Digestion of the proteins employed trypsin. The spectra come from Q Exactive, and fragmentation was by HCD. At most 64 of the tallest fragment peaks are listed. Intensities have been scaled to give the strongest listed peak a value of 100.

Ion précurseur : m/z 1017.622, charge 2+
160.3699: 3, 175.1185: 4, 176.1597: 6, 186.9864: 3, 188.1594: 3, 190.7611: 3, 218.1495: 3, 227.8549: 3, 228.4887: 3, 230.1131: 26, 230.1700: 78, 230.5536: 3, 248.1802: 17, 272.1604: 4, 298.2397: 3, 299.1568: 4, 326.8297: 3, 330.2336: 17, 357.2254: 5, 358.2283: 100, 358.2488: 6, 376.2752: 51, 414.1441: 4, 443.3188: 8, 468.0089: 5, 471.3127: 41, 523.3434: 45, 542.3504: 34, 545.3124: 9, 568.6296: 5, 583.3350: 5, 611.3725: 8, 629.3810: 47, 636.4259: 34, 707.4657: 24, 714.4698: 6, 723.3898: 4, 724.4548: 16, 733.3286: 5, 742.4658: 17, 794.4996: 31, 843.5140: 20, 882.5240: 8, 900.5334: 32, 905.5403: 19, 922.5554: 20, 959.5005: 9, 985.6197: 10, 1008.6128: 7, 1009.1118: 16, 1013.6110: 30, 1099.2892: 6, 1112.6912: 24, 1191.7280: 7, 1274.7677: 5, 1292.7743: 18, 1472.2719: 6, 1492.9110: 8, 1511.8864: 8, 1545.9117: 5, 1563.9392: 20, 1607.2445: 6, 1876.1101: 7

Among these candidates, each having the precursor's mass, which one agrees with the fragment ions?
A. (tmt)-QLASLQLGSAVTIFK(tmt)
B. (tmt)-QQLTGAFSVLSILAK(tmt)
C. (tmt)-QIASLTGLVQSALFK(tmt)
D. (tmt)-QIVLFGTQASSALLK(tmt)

C; (tmt)-QIASLTGLVQSALFK(tmt). b and y ion matches: 12 for A, 2 for B, 19 for C and 5 for D.

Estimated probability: 0.99
Peaks accounted for: b1 358.2283, tag ion 230.1700, y1 376.2752, b4 629.3810, y2 523.3434, b2 471.3127, y3 636.4259, b3 542.3504, b7 900.5334, y5 794.4996, b8 1013.6110, b9 1112.6912, y4 707.4657, y6 922.5554, b6 843.5140, y13 1563.9392, y10 1292.7743, a1 330.2336, b5 742.4658, p-NH3^2 1009.1118, b5-H2O 724.4548, a8 985.6197, a2 443.3188, b7-H2O 882.5240, b4-H2O 611.3725, b13 1511.8864, p-H2O^2 1008.6128, y9 1191.7280, a5 714.4698, y13-H2O 1545.9117, y10-H2O 1274.7677, internal IAS 272.1604